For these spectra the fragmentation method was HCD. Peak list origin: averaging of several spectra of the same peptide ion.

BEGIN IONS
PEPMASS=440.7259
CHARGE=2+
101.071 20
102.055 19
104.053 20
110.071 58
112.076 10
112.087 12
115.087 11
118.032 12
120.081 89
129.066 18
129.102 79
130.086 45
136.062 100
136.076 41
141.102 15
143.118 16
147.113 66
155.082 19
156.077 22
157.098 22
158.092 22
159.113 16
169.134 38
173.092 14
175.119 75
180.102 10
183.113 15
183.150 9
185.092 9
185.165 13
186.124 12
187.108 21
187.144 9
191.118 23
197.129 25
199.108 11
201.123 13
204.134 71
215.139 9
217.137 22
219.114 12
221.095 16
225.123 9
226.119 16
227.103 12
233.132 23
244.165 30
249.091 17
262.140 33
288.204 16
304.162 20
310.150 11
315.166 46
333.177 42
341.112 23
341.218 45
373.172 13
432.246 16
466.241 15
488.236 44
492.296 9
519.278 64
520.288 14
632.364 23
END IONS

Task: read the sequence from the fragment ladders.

The precursor has m/z 440.7259 and charge 2+, which gives a neutral mass of 879.437 Da.

Here is the y series, read from the C-terminus and starting from water plus a proton (19.018):
y1 147.113: +128.095 = K
y2 204.134: +57.021 = G
y3 333.177: +129.043 = E
y4 432.246: +99.069 = V
y5 519.278: +87.032 = S
y6 632.364: +113.086 = L/I
How far from the last y ion to MH+? 248.08 = possibly M(+15.99) + T (order not shown)

Together the steps give [gap 248.08]LSVEGK, with each open stretch written as its mass. Each L may be isoleucine.

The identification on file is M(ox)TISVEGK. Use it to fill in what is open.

Gap 248.08 -> M(ox)T (248.083)
Peptide mass: 879.437 Da (calculated).

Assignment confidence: very high, 99%
Identified fragments: 102.06 (Imm-E) | 104.05 (Imm-M) | 129.10 (y1-H2O) | 130.09 (y1-NH3) | 147.11 (y1) | 185.09 (b2-CH4SO) | 186.12 (y2-H2O) | 187.11 (y2-NH3) | 204.13 (y2) | 221.10 (a2) | 249.09 (b2) | 315.17 (y3-H2O) | 333.18 (y3) | 373.17 (int SVEG) | 432.25 (y4) | 519.28 (y5) | 520.29 (y5 M+1) | 632.36 (y6)